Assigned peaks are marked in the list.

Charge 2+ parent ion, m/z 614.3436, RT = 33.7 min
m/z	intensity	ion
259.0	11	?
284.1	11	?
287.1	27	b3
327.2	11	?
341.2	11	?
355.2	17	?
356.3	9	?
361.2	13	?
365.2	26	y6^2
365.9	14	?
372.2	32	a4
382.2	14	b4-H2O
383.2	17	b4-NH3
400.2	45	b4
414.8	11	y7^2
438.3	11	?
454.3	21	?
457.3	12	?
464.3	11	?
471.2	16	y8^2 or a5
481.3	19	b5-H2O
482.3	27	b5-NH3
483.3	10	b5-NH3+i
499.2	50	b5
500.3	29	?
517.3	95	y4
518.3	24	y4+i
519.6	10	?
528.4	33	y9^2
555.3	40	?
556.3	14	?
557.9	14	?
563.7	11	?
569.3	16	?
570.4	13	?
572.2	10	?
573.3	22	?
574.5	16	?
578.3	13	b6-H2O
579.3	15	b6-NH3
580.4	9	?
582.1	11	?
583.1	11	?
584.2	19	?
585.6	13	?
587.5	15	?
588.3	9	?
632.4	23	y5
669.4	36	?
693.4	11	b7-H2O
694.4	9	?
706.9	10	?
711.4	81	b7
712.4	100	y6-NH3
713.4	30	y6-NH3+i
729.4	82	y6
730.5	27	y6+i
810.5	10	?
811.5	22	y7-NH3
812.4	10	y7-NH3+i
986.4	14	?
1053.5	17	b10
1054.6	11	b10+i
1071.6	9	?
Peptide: TANLVPDSVRR
Match confidence: 0.99
Calculated mass: 1226.6731 Da
Matched intensity: 63%
Backbone bonds with an ion: 7 of 10
Measured neutral mass: 1226.673 Da
Residues whose order the peaks leave open: T1-A2, S8-R10

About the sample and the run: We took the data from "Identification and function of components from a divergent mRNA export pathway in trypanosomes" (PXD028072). Species of origin: Trypanosoma cruzi Dm28c. Affinity-purified proteins were run into 4–12% NuPAGE gel, silver-stained, excised and digested in-gel with trypsin; peptides were analysed by nano LC-MS/MS on C18 with an Orbitrap (data-dependent CID). Conditions of this sample: strain: Dm28c; genotype: wild type. The digesting enzyme was trypsin. Spectrometer: LTQ Orbitrap XL ETD. The fragment scans are low resolution (about ±0.5 m/z).